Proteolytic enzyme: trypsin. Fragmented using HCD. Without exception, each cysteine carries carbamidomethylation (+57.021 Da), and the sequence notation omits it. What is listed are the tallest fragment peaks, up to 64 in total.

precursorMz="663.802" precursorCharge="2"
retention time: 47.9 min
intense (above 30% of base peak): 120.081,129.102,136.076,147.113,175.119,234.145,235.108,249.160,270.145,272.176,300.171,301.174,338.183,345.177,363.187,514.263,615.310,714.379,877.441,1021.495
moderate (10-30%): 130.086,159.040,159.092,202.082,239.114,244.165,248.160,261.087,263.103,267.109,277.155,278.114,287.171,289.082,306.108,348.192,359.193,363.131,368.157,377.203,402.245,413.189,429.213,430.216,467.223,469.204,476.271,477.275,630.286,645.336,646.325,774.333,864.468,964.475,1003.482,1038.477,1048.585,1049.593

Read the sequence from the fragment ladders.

Precursor m/z 663.802 at 2+ works out to 1325.589 Da neutral mass.

The y ladder begins at 19.018 (water plus a proton) and is read from the C-terminus:
y1 147.113: +128.095 = K
y2 248.160: +101.047 = T
y3 377.203: +129.043 = E
y4 514.263: +137.060 = H
y5 615.310: +101.047 = T
y6 714.379: +99.069 = V
y7 877.441: +163.062 = Y
y8 964.475: +87.034 = S
y9 1021.495: +57.020 = G
How far from the last y ion to MH+? 305.10 = a stretch that the mass alone does not identify

b fragments, read from the N-terminus, starting with one proton (1.007):
b1 159.040: +158.033 = N(+0.98) with the terminal +43.01
b2 306.108: +147.068 = F
b3 363.131: +57.023 = G

The spectrum is assigned to (carb)-N(deam)FGSYVTHETK, calculated mass 1325.589 Da.

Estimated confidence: 99%
Fragment ions:
m/z 120.081: F immonium
m/z 129.102: y1-18
m/z 130.086: y1-17
m/z 136.076: Y immonium
m/z 147.113: y1
m/z 159.040: b1
m/z 248.160: y2
m/z 278.114: a2
m/z 289.082: b2-17
m/z 306.108: b2
m/z 338.183: int VTH
m/z 359.193: y3-18
m/z 363.131: b3
m/z 368.157: int THE
m/z 377.203: y3
m/z 430.216: y7-18^2
m/z 467.223: int VTHE
m/z 469.204: int THET
m/z 514.263: y4
m/z 615.310: y5
m/z 714.379: y6
m/z 877.441: y7
m/z 964.475: y8
m/z 1003.482: y9-18
m/z 1021.495: y9